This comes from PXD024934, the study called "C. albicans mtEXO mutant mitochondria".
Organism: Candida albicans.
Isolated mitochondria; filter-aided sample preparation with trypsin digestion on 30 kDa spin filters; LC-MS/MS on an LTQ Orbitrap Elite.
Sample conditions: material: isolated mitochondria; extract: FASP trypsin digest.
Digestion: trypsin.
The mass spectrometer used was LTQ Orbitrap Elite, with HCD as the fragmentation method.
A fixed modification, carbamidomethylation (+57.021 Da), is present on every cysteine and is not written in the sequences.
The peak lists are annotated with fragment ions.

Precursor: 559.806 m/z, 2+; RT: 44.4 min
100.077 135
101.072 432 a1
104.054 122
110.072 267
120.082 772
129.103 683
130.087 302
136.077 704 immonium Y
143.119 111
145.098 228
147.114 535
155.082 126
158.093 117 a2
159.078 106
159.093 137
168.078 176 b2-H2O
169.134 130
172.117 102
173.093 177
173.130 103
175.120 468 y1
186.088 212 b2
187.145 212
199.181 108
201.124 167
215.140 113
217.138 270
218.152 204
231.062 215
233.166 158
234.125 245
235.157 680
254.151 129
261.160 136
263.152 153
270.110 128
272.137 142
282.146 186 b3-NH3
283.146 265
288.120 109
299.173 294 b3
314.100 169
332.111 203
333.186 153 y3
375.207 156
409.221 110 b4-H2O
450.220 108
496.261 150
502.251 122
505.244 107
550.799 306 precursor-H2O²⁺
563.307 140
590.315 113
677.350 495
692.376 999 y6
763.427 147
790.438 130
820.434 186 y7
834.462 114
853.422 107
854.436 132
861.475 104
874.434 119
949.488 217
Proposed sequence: QGLQPVYGTR [near certain, 99%]
Mods: none
Chemical formula: C49H79N15O15
Theoretical neutral mass: 1117.5880 Da
Backbone bonds with an ion: 5 of 9
From protein: Rcr2p (CAALFM_C208830WA, A0A1D8PID0)
Location: 65-74
Observed mass: 1117.597 Da
Residues whose order the peaks leave open: Q1-G2, P5-Y7, G8-T9